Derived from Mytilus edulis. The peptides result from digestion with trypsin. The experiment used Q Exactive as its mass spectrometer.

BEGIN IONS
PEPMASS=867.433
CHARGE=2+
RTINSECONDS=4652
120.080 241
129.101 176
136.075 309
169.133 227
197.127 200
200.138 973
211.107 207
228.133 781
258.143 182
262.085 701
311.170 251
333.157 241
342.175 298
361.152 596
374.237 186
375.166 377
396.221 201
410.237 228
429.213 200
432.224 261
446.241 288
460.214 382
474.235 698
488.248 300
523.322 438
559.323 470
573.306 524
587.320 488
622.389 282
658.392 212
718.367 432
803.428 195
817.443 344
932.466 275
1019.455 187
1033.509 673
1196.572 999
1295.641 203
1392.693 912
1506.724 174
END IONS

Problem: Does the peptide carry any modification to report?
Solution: None to report.

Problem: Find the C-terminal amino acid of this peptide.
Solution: It is lysine (K).

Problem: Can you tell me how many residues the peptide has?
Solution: 15 residues long.

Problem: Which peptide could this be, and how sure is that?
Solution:
- NINPVYTDVSQEVQK 0.90

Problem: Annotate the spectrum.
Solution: {"1196.572": "y10+", "200.138": "a2+", "1392.693": "y12+", "228.133": "b2+", "474.235": "internal NPVY", "1033.509": "y9+", "718.367": "y6+", "817.443": "y7+", "136.075": "imm Y", "342.175": "b3+", "932.466": "y8+", "311.170": "internal NPV", "169.133": "internal PV-CO", "211.107": "b2-NH3+", "1295.641": "y11+", "197.127": "internal PV", "374.237": "y3+", "258.143": "y2-NH3+", "129.101": "y1-H2O+", "1506.724": "y13+"}